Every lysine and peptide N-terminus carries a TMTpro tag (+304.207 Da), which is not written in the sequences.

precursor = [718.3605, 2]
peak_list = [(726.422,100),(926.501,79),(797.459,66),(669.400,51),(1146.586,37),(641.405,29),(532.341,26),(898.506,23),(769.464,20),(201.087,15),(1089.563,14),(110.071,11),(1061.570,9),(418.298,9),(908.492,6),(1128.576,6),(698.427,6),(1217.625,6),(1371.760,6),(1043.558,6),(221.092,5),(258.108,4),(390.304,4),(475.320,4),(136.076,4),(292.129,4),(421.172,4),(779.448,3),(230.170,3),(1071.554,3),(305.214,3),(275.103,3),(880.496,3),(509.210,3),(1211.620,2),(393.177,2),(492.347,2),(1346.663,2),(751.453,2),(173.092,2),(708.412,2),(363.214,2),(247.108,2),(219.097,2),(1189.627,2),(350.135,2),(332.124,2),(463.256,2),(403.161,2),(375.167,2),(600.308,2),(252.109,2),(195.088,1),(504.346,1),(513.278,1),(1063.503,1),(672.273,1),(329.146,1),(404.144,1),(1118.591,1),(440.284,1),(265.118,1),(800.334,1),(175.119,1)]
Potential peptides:
#1 IGGHGAEYGAEA (high)
PTMs: only the fixed ones | Formula: C56[13C]7H95N15[15N]2O21 | Monoisotopic mass: 1434.7064 Da | Backbone bonds with an ion: 11 of 11 | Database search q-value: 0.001 | Termini: one end was not made by the enzyme | Order not shown by the fragments: none
Labelled peaks:
ion	m/z
b5	726.422
b7	926.501
b6	797.459
b4	669.400
b9	1146.586
a4	641.405
b3	532.341
a7	898.506
a6	769.464
y2-H2O	201.087
b8	1089.563
imm(H)	110.071
a8	1061.570
b1	418.298
b7-H2O	908.492
b9-H2O	1128.576
a5	698.427
b10	1217.625
int YG	221.092
int GAE	258.108
a1	390.304
b2	475.320
imm(Y)	136.076
int YGA	292.129
int GAEY	421.172
b6-H2O	779.448
b8-H2O	1071.554
tag ion	305.214
b11	1346.663
b5-H2O	708.412
y2	219.097
a10	1189.627
int EYG	350.135
int EYG-H2O	332.124
b10-H2O++	600.308
int GGH	252.109
int GH	195.088
a3	504.346
y4-H2O	329.146
a9	1118.591

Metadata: The sample was obtained from Mus musculus. The sample: strain: C57BL/6J; genotype: wild type; mixed in run: ages 6, 15, 24 and 30 months. Digestion was done with trypsin. Data acquired on Orbitrap Fusion Lumos.